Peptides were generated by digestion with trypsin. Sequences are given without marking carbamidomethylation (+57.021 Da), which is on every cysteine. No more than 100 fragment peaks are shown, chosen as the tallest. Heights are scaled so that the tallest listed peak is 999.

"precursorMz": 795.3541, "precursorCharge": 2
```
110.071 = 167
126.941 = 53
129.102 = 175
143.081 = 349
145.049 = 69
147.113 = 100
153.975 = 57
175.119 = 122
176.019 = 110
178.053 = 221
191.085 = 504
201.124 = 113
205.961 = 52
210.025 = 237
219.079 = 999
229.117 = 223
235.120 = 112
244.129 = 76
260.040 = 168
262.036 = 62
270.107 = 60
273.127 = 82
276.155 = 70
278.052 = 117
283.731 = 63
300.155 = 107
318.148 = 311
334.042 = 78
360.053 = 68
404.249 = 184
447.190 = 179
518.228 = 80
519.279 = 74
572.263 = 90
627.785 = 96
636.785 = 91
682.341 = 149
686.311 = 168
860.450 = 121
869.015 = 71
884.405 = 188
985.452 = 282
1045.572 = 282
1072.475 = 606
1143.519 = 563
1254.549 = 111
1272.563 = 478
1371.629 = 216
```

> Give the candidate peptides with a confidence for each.
SMVEASTSDYDKEK
Probability: 0.99

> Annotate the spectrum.
| m/z | ion |
|---|---|
| 129.102 | y1-H2O |
| 147.113 | y1 |
| 191.085 | a2 |
| 201.124 | VE-CO internal |
| 219.079 | b2 |
| 229.117 | VE internal |
| 244.129 | DK internal |
| 276.155 | y2 |
| 300.155 | VEA internal |
| 318.148 | b3 |
| 404.249 | y3 |
| 447.190 | b4 |
| 518.228 | b5 |
| 519.279 | y4 |
| 572.263 | y10++ |
| 627.785 | y11-H2O++ |
| 636.785 | y11++ |
| 682.341 | y5 |
| 686.311 | y12++ |
| 884.405 | y7 |
| 985.452 | y8 |
| 1072.475 | y9 |
| 1143.519 | y10 |
| 1254.549 | y11-H2O |
| 1272.563 | y11 |
| 1371.629 | y12 |

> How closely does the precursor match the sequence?
theoretical_mz=795.3536; error=+0.6 ppm.

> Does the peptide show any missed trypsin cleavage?
missed=1; after K12.